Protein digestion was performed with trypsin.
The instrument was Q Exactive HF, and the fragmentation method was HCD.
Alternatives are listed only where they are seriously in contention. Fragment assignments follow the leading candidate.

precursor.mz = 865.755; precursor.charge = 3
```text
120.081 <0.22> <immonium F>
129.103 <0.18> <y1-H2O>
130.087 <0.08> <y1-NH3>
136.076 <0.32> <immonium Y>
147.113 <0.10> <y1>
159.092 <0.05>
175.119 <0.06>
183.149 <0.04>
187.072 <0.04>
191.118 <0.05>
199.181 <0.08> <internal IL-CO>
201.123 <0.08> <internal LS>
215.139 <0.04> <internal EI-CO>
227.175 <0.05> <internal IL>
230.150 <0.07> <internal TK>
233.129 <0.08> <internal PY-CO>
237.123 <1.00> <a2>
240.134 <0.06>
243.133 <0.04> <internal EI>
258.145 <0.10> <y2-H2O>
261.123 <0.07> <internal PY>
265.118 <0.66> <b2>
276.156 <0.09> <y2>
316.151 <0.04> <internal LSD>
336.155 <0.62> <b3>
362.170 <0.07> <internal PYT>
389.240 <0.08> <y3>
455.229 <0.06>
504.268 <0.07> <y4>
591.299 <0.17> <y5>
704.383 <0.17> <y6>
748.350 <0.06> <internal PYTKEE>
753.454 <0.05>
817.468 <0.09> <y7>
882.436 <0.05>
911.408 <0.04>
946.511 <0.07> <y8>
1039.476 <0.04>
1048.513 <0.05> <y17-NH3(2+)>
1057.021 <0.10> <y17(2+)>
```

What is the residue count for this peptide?
Length: 21 residues.

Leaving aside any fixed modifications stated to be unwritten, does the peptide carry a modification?
None.

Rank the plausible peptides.
TYAFPYTKEEYQQEILSDIEK
Assignment confidence: secure
Could also be: none close

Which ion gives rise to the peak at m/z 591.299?
m/z 591.299 is labelled y5, which refers to the last 5 residues (SDIEK), charge 1+.

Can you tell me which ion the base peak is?
At m/z 237.123: a2, corresponding to the first 2 residues (TY), charge 1+, minus CO.